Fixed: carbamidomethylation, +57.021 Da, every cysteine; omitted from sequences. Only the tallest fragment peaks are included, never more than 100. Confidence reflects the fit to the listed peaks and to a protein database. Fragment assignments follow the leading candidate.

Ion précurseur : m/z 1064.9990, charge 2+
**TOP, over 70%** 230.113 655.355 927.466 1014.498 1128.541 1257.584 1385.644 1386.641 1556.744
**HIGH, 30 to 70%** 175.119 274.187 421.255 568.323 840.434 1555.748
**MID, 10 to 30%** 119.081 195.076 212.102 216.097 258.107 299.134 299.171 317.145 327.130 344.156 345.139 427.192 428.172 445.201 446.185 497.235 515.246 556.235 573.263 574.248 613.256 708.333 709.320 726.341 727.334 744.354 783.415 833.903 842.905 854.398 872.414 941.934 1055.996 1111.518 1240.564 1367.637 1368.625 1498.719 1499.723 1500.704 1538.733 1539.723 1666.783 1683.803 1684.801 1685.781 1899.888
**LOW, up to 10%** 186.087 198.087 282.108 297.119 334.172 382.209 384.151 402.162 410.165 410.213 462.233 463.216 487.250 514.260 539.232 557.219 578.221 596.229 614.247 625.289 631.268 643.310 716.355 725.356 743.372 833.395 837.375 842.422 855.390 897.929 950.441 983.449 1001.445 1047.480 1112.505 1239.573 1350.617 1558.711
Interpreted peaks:
y1 +R: 175.119
y2 +V: 274.187
y3 +F: 421.255
y4 +F: 568.323
y5 +S: 655.355
y6 +Q: 783.415
y7 +G: 840.434
y8 +S: 927.466
y9 +S: 1014.498
y10 +N: 1128.541
y11 +E: 1257.584
y12 +Q: 1385.644
y13 +L: 1498.719
y14 +G: 1555.748
y15 +Q(+0.98): 1684.801
y15^2: 842.905
y17 +SQ: 1899.888
y17^2: 950.441
b2 +TQ: 230.113
b3 +S: 317.145
b4 +Q: 445.201
b5 +Q(+0.98): 574.248
b6 +G: 631.268
b7 +L: 744.354
b8 +Q: 872.414
b9 +E: 1001.445
y10-NH3: 1111.518
y11-H2O: 1239.573
y11-NH3: 1240.564
y12-H2O: 1367.637
y12-NH3: 1368.625
y14-NH3: 1538.733
y15-H2O: 1666.783
y16-H2O^2: 897.929
y17-NH3^2: 941.934
b2-H2O: 212.102
b3-H2O: 299.134
b4-H2O: 427.192
b4-NH3: 428.172
b5-H2O: 556.235
b5-NH3: 557.219
b6-H2O: 613.256
b6-NH3: 614.247
b7-H2O: 726.341
b8-H2O: 854.398
b8-NH3: 855.390
b9-H2O: 983.449
a7: 716.355
precursor-H2O^2: 1055.996
internal GQ: 186.087
internal QS-H2O: 198.087
internal QS: 216.097
internal QQ(+0.98): 258.107
internal GLQ: 299.171
internal SQQ(+0.98)-H2O: 327.130
internal QSQ: 344.156
internal SQQ(+0.98): 345.139
internal SQQ(+0.98)G: 402.162
y12 isotope: 1386.641
y13 isotope: 1499.723
y14 isotope: 1556.744
Candidate: TQSQQ(+0.98)GLQENSSGQSFFVR - 70%; TQSQ(+0.98)QGLQENSSGQSFFVR - 30%
The doubt is over which residue is modified.
Source protein: B-cell receptor CD22 (CD22, P20273)
Position in protein: 715-733
Species: Homo sapiens
Precursor neutral mass: 2127.983 Da

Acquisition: In terms of species, the sample is from Homo sapiens. Digestion was done with trypsin. Fragmentation technique: HCD.